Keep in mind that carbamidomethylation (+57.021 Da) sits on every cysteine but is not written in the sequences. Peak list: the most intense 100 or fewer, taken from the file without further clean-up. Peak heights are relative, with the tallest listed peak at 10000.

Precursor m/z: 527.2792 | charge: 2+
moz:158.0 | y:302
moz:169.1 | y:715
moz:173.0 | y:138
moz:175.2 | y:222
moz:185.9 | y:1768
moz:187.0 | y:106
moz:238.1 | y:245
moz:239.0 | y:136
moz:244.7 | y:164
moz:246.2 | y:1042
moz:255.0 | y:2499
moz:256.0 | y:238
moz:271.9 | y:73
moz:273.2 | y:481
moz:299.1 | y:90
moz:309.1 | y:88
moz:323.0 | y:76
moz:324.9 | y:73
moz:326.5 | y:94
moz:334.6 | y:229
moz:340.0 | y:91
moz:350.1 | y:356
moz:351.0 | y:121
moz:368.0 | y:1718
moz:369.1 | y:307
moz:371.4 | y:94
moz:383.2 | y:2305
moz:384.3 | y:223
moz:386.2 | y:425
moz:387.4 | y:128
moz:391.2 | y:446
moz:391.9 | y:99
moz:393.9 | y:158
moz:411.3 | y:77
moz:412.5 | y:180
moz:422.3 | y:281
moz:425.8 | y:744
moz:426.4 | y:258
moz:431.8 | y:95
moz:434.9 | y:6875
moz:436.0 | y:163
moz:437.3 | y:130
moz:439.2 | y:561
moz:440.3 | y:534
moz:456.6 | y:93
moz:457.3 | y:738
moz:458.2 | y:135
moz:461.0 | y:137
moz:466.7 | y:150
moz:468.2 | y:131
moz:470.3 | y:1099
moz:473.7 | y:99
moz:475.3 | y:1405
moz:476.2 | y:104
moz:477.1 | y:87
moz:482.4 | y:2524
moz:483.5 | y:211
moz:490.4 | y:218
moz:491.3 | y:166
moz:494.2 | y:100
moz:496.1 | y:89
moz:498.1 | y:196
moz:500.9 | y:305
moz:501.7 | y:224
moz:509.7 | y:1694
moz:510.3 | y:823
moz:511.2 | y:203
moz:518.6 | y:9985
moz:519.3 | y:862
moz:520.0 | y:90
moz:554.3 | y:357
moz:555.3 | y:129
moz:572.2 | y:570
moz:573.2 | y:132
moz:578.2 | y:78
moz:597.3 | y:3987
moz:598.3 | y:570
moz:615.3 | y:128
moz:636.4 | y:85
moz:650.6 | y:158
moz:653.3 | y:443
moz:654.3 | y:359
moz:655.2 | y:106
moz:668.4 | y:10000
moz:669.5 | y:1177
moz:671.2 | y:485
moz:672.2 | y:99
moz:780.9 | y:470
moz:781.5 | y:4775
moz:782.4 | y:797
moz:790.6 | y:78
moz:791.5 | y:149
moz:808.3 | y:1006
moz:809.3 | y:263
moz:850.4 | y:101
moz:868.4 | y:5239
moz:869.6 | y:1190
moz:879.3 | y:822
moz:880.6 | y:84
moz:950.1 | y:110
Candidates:
1. NASLADVHAR [0.99]
Mods: none | Calculated monoisotopic mass: 1052.5363 Da | Share of listed intensity explained: 79% | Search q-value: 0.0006 | Neutral mass: 1052.544 Da | Order not shown by the fragments: none
Identified fragments: 668.4 y6; 518.6 p-18^2+; 434.9 y8^2+; 868.4 y8; 781.5 y7; 597.3 y5; 482.4 y4; 255.0 b3-18; 383.2 y3; 185.9 b2; 869.6 y8 13C; 669.5 y6 13C; 470.3 y9^2+; 246.2 y2; 808.3 b8; 879.3 b9; 782.4 y7 13C; 457.3 b5; 169.1 b2-17; 598.3 y5 13C; 572.2 b6; 439.2 b5-18; 671.2 b7; 273.2 b3; 391.2 y7^2+; 653.3 b7-18; 386.2 b4; 554.3 b6-18; 809.3 b8 13C; 384.3 y3 13C; 175.2 y1; 483.5 y4 13C; 458.2 b5 13C; 573.2 b6 13C; 387.4 b4 13C; 672.2 b7 13C

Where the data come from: The sample comes from Oryza sativa. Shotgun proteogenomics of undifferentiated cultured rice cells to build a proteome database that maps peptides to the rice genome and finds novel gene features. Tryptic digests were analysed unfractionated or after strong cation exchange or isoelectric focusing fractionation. Experimental condition: material: undifferentiated cultured cells; extract: tryptic digest; fraction: IEF fraction 4. For digestion, trypsin was used. Source instrument: LTQ Orbitrap. Fragment tolerance: 0.5 m/z.